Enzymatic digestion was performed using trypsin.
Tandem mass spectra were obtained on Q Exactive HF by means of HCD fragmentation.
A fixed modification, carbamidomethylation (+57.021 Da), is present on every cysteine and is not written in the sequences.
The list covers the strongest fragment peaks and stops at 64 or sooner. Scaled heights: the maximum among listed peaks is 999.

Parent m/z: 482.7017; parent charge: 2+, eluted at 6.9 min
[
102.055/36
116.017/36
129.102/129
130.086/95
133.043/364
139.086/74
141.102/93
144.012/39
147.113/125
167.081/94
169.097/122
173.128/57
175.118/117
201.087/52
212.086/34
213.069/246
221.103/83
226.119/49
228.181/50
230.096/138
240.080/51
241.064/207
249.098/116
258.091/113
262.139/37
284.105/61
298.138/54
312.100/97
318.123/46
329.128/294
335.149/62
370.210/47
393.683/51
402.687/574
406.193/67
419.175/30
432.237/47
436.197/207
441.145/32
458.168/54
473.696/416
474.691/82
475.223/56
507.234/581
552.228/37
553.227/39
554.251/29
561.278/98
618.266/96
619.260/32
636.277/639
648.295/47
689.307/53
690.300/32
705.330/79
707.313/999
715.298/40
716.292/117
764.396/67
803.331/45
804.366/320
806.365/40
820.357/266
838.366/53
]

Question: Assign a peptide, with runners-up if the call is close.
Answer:
1) CPAEATCR	high, 99%

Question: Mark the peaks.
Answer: [(102.055, "imm(E)"), (133.043, "a1"), (141.102, "internal PA-CO"), (169.097, "internal PA"), (175.118, "y1"), (201.087, "internal AE"), (230.096, "a2"), (240.080, "b2-H2O"), (258.091, "b2"), (298.138, "internal PAE"), (318.123, "y2-NH3"), (329.128, "b3"), (335.149, "y2"), (393.683, "y7-H2O++"), (402.687, "y7++"), (419.175, "y3-NH3"), (436.197, "y3"), (458.168, "b4"), (473.696, "parent-H2O++"), (507.234, "y4"), (618.266, "y5-H2O"), (636.277, "y5"), (689.307, "y6-H2O"), (707.313, "y6"), (804.366, "y7")]

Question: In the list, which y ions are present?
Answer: y1, y2, y3, y4, y5, y6 and y7.

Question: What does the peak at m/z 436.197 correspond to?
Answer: At m/z 436.197: y3, corresponding to the last 3 residues (TCR), charge 1+.